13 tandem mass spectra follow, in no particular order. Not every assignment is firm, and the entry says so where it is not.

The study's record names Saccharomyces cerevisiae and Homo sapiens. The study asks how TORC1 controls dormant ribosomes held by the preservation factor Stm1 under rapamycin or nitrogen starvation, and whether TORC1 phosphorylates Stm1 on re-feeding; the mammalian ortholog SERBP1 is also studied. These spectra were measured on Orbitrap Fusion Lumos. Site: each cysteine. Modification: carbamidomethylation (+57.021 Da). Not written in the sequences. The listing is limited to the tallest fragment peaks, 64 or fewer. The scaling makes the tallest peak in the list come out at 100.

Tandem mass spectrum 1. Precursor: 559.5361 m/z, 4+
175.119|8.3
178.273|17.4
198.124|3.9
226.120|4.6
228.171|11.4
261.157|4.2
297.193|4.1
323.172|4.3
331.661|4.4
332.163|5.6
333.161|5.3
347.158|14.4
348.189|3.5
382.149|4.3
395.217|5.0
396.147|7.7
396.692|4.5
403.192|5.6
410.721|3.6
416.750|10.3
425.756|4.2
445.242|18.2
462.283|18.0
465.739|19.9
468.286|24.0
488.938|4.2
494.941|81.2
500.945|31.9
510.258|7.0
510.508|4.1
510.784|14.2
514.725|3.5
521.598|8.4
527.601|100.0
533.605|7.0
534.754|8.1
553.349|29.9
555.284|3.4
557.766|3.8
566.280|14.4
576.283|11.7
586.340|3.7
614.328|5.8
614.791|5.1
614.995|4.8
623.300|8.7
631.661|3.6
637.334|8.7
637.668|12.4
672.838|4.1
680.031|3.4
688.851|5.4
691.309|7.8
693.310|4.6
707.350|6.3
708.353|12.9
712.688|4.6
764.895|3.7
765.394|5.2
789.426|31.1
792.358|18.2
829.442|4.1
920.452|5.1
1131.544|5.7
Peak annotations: 261.157 -> y2, 348.189 -> y3, 445.242 -> y4, 576.283 -> y5, 691.309 -> y6, 792.358 -> y7, 920.452 -> y8, 1131.544 -> y10, 566.280 -> y10++, 623.300 -> y11++, 672.838 -> y12++, 708.353 -> y13++, 764.895 -> y14++, 614.328 -> y17+++, 712.688 -> y19+++, 228.171 -> b2, 707.350 -> b6, 410.721 -> b7++, 557.766 -> y10-NH3++, 614.791 -> y11-NH3++, 297.193 -> b3-H3PO4, 555.284 -> parent-NH3++++, 765.394 -> y14++ isotope
Rank 1: VKS(ph)PSKLAVNPNKTDMPSNK (very likely, 95%) / VKSPS(ph)KLAVNPNKTDMPSNK (long shot, 5%)
Same sequence; the site is what is uncertain.

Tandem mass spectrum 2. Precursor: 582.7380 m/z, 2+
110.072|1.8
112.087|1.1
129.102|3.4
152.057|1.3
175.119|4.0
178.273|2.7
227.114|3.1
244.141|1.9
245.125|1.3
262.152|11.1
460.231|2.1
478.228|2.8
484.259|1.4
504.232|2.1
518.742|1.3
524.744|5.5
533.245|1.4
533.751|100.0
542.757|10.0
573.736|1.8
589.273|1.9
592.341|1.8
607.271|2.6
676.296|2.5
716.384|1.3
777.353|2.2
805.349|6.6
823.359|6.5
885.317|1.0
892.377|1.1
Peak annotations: 175.119 -> y1, 262.152 -> y2, 478.228 -> y4, 607.271 -> y5, 244.141 -> b2, 245.125 -> y2-NH3, 823.359 -> y7-H3PO4, 227.114 -> b2-NH3, 460.231 -> b4-H3PO4, 589.273 -> b5-H3PO4, 805.349 -> b7-H3PO4, 885.317 -> b7-H2O, 892.377 -> b8-H3PO4, 533.751 -> parent-H3PO4++, 573.736 -> parent-H2O++, 112.087 -> imm. R-NH3
Rank 1: SRFS(ph)ESESR (near certain, 98%)

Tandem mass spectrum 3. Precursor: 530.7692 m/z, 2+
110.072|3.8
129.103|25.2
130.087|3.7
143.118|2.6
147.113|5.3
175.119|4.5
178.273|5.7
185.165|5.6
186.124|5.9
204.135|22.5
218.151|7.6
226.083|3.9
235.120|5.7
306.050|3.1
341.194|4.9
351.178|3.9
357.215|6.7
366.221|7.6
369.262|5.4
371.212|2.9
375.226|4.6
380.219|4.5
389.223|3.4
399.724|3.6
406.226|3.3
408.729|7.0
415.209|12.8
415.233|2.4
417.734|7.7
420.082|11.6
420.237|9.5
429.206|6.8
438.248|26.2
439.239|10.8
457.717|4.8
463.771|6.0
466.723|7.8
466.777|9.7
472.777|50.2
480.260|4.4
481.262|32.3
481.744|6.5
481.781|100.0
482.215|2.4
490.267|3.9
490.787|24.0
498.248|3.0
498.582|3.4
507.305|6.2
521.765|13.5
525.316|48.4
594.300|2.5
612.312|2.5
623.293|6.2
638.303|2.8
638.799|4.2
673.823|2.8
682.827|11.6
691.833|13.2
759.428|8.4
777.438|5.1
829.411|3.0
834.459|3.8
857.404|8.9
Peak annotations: 147.113 -> y1, 204.135 -> y2, 341.194 -> y3, 438.248 -> y4, 369.262 -> b3, 623.293 -> b5, 857.404 -> b7, 429.206 -> b7++, 457.717 -> b8++, 129.103 -> y1-H2O, 130.087 -> y1-NH3, 186.124 -> y2-H2O, 420.237 -> y4-H2O, 594.300 -> y6-H3PO4, 525.316 -> b5-H3PO4, 759.428 -> b7-H3PO4, 380.219 -> b7-H3PO4++, 408.729 -> b8-H3PO4++, 185.165 -> a2, 829.411 -> a7, 481.781 -> parent-H3PO4++, 521.765 -> parent-H2O++, 235.120 -> PH internal, 110.072 -> imm. H
Rank 1: LVRSS(ph)PHGK (very likely, 85%) / LVRS(ph)SPHGK (long shot, 10%)
Same sequence; the site is what is uncertain.

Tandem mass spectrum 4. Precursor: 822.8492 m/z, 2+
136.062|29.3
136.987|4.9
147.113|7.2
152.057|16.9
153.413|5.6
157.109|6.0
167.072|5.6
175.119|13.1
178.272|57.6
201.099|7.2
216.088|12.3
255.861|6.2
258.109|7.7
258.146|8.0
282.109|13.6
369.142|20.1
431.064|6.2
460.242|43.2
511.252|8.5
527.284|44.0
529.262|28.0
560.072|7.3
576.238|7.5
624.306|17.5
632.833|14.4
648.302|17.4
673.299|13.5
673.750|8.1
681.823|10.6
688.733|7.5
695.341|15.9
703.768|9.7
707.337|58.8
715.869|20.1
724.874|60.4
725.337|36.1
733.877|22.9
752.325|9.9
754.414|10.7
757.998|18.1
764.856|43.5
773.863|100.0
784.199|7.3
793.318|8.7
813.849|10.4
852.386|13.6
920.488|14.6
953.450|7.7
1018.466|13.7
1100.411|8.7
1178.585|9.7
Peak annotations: 147.113 -> y1, 460.242 -> y4, 852.386 -> y7, 953.450 -> y8, 1178.585 -> y10, 673.299 -> y11++, 793.318 -> b7, 1018.466 -> b9, 258.146 -> y2-H2O, 529.262 -> y5-H3PO4, 754.414 -> y7-H3PO4, 624.306 -> y11-H3PO4++, 681.823 -> y12-H3PO4++, 282.109 -> b3-H2O, 369.142 -> b4-H3PO4, 695.341 -> b7-H3PO4, 920.488 -> b9-H3PO4, 773.863 -> parent-H3PO4++, 813.849 -> parent-H2O++
Rank 1: SPDS(ph)PKTPKS(ph)PSEK (very likely, 90%)

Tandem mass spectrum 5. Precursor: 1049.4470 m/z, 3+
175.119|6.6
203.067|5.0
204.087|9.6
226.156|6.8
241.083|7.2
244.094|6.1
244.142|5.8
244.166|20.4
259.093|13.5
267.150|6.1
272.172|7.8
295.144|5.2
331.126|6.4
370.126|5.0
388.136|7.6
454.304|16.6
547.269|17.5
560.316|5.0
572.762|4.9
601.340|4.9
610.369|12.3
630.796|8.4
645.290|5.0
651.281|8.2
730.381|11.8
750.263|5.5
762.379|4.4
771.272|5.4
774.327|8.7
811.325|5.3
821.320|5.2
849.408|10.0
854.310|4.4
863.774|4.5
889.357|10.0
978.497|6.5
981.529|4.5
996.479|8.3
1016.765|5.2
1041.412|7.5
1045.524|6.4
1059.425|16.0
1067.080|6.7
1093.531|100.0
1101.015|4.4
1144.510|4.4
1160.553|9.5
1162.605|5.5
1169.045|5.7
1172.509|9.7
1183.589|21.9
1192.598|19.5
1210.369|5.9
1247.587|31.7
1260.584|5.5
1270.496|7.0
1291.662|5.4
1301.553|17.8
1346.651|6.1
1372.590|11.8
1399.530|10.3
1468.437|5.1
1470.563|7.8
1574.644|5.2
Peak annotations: 244.166 -> y2, 454.304 -> y4, 601.340 -> y5, 730.381 -> y6, 1045.524 -> y9, 1160.553 -> y10, 1247.587 -> y11, 1346.651 -> y12, 645.290 -> b5, 774.327 -> b6, 889.357 -> b7, 1270.496 -> b10, 1399.530 -> b11, 1470.563 -> b12, 226.156 -> y2-H2O, 981.529 -> y9-CH4SO, 1183.589 -> y11-CH4SO, 1059.425 -> b9-H3PO4, 1172.509 -> b10-H3PO4, 1301.553 -> b11-H3PO4, 651.281 -> b11-H3PO4++, 1372.590 -> b12-H3PO4, 1574.644 -> b14-H3PO4, 331.126 -> SDQ internal, 370.126 -> EEE-H2O internal, 388.136 -> EEE internal
Rank 1: TREEEEDS(ph)TIEASDQVSDDTVEM(ox)PLPK (likely, 80%) / TREEEEDST(ph)IEASDQVSDDTVEM(ox)PLPK (long shot, 20%)
Same sequence; the site is what is uncertain.

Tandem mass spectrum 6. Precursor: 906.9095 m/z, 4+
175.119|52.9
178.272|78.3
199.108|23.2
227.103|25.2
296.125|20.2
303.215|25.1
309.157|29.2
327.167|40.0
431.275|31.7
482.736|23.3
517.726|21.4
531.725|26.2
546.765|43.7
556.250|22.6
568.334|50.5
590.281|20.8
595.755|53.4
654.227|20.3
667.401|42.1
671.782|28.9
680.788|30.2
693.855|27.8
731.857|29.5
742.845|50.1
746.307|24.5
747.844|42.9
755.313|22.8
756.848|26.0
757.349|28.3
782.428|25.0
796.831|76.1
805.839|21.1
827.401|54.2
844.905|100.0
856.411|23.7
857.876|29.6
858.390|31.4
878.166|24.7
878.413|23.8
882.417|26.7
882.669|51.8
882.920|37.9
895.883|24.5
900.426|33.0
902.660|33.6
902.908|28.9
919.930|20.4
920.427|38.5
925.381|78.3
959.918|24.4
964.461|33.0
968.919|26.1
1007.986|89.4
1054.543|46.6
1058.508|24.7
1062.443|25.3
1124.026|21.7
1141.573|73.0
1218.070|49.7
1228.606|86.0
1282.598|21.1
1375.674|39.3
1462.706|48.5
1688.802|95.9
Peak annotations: 175.119 -> y1, 303.215 -> y2, 431.275 -> y3, 568.334 -> y4, 667.401 -> y5, 782.428 -> y6, 1054.543 -> y9, 1141.573 -> y10, 1228.606 -> y11, 1375.674 -> y12, 1462.706 -> y13, 731.857 -> y13++, 1688.802 -> y15, 844.905 -> y15++, 1007.986 -> y18++, 1058.508 -> y19++, 1124.026 -> y20++, 1218.070 -> y22++, 654.227 -> b5, 925.381 -> b8, 1062.443 -> b9, 531.725 -> b9++, 595.755 -> b10++, 755.313 -> b13++, 805.839 -> b14++, 968.919 -> b17++, 900.426 -> y16-NH3++, 556.250 -> b5-H3PO4, 827.401 -> b8-H3PO4, 964.461 -> b9-H3PO4, 482.736 -> b9-H3PO4++, 546.765 -> b10-H3PO4++, 590.281 -> b11-H3PO4++, 680.788 -> b12-H2O++, 746.307 -> b13-H2O++, 756.848 -> b14-H3PO4++, 796.831 -> b14-H2O++, 895.883 -> b16-H2O++, 919.930 -> b17-H3PO4++, 959.918 -> b17-H2O++, 882.417 -> parent-H3PO4++++, 902.660 -> parent-NH3++++, 199.108 -> TP internal, 227.103 -> PE internal, 309.157 -> PTQ-H2O internal, 327.167 -> PTQ internal, 757.349 -> b14-H3PO4++ isotope, 882.669 -> parent-H3PO4++++ isotope, 882.920 -> parent-H3PO4++++ 2nd isotope, 902.908 -> parent-NH3++++ isotope, 920.427 -> b17-H3PO4++ isotope
Rank 1: RTNS(ph)DSALHQSTMTPTQPESFSSGSQDVHQKR (toss-up, 55%) / RT(ph)NSDSALHQSTMTPTQPESFSSGSQDVHQKR (toss-up, 40%)
Same sequence; the site is what is uncertain.

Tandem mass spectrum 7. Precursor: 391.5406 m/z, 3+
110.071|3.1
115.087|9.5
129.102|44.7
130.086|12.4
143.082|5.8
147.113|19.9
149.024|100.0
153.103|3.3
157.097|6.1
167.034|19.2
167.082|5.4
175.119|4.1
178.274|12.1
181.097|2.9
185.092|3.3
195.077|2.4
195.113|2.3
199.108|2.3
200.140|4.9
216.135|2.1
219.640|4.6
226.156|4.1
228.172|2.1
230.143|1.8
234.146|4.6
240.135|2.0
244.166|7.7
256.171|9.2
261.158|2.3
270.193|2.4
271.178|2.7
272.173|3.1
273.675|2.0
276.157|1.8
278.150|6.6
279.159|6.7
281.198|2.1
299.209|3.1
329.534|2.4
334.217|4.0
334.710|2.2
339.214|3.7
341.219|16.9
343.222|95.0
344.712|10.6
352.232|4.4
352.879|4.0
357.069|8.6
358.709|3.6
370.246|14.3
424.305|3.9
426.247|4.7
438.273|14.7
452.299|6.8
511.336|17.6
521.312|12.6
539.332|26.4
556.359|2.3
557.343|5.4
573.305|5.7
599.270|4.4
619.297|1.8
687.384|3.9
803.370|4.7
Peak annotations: 147.113 -> y1, 244.166 -> y2, 341.219 -> y3, 438.273 -> y4, 219.640 -> y4++, 803.370 -> y7, 143.082 -> b2, 271.178 -> b3, 370.246 -> b4, 129.102 -> y1-H2O, 130.086 -> y1-NH3, 226.156 -> y2-H2O, 521.312 -> y5-H3PO4, 261.158 -> y5-H3PO4++, 352.232 -> b4-H2O, 115.087 -> a2, 299.209 -> AKV internal
Rank 1: AAKVPST(ph)PPPK (very likely, 85%) / AAKVPS(ph)TPPPK (long shot, 10%)
Same sequence; the site is what is uncertain.

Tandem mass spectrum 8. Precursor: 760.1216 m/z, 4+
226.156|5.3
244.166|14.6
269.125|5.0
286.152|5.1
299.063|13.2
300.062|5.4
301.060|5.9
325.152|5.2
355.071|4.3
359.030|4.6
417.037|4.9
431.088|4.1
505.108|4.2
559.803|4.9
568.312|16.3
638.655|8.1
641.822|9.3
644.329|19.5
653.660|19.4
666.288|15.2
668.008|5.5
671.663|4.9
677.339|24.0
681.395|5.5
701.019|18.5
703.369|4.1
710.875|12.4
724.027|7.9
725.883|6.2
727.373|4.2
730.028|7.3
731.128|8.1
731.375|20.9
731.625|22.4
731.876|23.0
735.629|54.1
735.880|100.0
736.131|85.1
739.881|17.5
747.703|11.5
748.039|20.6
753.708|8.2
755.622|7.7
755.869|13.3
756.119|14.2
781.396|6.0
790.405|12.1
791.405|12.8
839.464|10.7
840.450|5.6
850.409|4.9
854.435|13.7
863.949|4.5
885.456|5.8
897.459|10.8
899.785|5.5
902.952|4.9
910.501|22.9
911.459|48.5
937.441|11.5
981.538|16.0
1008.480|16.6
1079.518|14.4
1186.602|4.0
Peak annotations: no assignments
Rank 1: none found

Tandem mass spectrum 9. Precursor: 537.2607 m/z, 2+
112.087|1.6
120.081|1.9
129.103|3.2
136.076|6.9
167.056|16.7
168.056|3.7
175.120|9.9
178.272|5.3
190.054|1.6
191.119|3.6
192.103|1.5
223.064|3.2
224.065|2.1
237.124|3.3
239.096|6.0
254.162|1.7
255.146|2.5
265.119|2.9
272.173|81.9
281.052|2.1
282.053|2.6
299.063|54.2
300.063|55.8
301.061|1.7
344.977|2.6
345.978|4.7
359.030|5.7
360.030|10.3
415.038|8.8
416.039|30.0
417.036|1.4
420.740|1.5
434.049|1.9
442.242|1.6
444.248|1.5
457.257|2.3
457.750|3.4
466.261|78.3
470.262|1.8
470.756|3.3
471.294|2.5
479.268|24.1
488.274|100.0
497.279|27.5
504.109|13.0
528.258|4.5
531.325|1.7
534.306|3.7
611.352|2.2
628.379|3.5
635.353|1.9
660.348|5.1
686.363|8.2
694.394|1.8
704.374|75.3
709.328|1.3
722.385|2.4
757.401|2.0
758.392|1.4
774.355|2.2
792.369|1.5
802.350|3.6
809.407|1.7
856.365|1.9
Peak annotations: 175.120 -> y1, 272.173 -> y2, 809.407 -> y6, 265.119 -> b2, 534.306 -> b4, 635.353 -> b5, 802.350 -> b6, 254.162 -> y2-H2O, 255.146 -> y2-NH3, 442.242 -> y4-H3PO4, 704.374 -> b6-H3PO4, 237.124 -> a2, 774.355 -> a6, 488.274 -> parent-H3PO4++, 528.258 -> parent-H2O++, 112.087 -> imm. R-NH3, 136.076 -> imm. Y
Rank 1: YTLRTS(ph)PR (near certain, 99%)

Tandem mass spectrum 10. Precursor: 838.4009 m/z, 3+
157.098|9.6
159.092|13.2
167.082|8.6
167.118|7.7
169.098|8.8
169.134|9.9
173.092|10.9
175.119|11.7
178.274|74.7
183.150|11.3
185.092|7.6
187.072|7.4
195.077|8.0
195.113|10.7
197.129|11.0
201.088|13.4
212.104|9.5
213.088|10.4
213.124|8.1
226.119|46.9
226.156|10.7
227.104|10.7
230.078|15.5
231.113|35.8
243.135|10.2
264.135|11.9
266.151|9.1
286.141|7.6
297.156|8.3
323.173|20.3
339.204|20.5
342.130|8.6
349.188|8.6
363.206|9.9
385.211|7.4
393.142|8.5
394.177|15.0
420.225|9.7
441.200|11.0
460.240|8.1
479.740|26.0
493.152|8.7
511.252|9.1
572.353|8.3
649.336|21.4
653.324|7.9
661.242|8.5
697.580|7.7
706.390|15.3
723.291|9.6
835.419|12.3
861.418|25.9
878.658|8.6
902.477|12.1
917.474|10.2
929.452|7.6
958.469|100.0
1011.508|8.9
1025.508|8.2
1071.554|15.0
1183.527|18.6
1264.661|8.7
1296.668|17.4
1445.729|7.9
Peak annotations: no assignments
Rank 1: no confident match

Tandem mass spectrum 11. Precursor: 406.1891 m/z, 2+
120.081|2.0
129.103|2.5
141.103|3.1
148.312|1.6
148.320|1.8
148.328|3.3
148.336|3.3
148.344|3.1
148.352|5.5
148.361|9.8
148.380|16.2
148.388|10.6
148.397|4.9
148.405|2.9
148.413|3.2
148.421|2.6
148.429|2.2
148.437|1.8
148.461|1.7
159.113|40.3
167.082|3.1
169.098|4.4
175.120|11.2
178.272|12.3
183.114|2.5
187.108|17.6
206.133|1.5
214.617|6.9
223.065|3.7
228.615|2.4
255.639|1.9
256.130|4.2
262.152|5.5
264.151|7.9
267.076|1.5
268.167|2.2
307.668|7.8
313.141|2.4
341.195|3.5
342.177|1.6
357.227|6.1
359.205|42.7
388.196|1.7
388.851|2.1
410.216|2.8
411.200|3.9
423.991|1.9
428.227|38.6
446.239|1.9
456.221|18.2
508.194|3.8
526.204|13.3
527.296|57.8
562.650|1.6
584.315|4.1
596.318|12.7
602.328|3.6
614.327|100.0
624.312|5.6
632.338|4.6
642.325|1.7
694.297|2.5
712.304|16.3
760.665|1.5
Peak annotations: 175.120 -> y1, 262.152 -> y2, 359.205 -> y3, 313.141 -> y5++, 712.304 -> y6, 187.108 -> b2, 341.195 -> y3-H2O, 342.177 -> y3-NH3, 527.296 -> y5-H3PO4, 264.151 -> y5-H3PO4++, 614.327 -> y6-H3PO4, 694.297 -> y6-H2O, 307.668 -> y6-H3PO4++, 169.098 -> b2-H2O, 256.130 -> b3-H3PO4, 159.113 -> a2, 267.076 -> S(ph)V internal
Rank 1: VSS(ph)VPSR (near certain, 99%)

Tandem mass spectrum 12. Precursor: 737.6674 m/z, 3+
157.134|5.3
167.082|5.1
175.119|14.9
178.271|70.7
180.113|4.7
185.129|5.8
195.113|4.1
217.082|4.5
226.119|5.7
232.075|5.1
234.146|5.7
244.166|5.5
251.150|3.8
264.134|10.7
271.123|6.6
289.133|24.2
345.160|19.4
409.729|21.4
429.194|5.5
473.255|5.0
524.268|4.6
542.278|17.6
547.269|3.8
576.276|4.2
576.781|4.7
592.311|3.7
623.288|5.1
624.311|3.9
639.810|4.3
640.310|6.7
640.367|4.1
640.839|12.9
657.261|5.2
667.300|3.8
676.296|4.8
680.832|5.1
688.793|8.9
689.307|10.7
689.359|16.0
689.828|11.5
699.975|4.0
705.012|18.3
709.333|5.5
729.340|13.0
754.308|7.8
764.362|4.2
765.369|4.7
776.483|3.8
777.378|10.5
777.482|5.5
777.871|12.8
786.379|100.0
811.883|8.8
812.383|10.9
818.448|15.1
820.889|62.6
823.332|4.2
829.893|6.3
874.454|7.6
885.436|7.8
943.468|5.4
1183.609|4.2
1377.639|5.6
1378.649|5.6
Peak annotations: no assignments
Rank 1: no confident match

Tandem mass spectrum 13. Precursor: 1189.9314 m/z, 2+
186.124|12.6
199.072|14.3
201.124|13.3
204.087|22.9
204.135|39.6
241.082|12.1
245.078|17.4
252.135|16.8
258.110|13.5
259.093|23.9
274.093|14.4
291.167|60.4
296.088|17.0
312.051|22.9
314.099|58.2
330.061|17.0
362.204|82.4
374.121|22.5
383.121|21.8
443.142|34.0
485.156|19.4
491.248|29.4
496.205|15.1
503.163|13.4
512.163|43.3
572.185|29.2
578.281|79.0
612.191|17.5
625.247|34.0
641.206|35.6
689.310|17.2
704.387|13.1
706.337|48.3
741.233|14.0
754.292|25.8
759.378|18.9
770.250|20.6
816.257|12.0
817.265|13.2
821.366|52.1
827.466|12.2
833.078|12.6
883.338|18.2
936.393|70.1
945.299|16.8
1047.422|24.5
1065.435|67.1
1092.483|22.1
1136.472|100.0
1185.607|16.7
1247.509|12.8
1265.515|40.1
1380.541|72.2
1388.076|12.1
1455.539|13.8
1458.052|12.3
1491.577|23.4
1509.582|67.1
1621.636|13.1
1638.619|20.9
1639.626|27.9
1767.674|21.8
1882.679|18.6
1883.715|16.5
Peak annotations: 204.135 -> y2, 291.167 -> y3, 362.204 -> y4, 491.248 -> y5, 578.281 -> y6, 706.337 -> y7, 821.366 -> y8, 936.393 -> y9, 1065.435 -> y10, 1136.472 -> y11, 1265.515 -> y12, 1380.541 -> y13, 1509.582 -> y14, 1638.619 -> y15, 1767.674 -> y16, 1882.679 -> y17, 201.124 -> b2, 612.191 -> b5, 741.233 -> b6, 186.124 -> y2-H2O, 689.310 -> y7-NH3, 1047.422 -> y10-H2O, 1247.509 -> y12-H2O, 1491.577 -> y14-H2O, 241.082 -> EE-H2O internal, 245.078 -> ED internal, 259.093 -> EE internal, 374.121 -> EDE internal, 503.163 -> EDEE internal, 1639.626 -> y15 isotope
Rank 1: LSS(ph)EDEEEDEAEDDQSEASGK (likely, 80%) / LS(ph)SEDEEEDEAEDDQSEASGK (long shot, 15%)
Same sequence; the site is what is uncertain.